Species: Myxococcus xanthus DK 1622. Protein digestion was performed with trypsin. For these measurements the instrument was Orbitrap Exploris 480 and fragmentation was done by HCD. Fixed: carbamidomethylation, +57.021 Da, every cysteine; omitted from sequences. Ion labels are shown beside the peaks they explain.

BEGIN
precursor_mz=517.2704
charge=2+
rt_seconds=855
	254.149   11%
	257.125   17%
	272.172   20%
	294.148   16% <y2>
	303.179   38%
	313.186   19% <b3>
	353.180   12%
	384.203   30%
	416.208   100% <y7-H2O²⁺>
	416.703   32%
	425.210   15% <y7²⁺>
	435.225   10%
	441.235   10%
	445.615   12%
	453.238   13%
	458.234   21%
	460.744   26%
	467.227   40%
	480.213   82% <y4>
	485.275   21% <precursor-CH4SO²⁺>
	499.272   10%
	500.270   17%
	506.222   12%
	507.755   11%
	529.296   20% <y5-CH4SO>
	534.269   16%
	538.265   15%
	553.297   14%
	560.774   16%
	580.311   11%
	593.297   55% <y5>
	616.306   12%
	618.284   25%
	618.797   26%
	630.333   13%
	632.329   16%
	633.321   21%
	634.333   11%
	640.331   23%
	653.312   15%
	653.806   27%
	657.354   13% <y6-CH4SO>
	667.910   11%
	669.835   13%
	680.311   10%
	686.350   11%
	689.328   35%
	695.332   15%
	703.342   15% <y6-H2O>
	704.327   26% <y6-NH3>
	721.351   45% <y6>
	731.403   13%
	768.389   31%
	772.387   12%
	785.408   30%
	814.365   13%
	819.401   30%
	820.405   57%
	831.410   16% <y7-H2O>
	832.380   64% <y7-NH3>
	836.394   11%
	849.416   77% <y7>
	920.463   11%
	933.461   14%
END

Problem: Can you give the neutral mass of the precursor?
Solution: 1032.526 Da, which is the difference m/z − 1.00728 multiplied by 2.

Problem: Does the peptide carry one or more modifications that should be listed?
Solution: Yes. To be listed: oxidation on M8.

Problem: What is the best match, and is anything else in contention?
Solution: AIQQLGEM[Oxidation]K
Confidence: very strong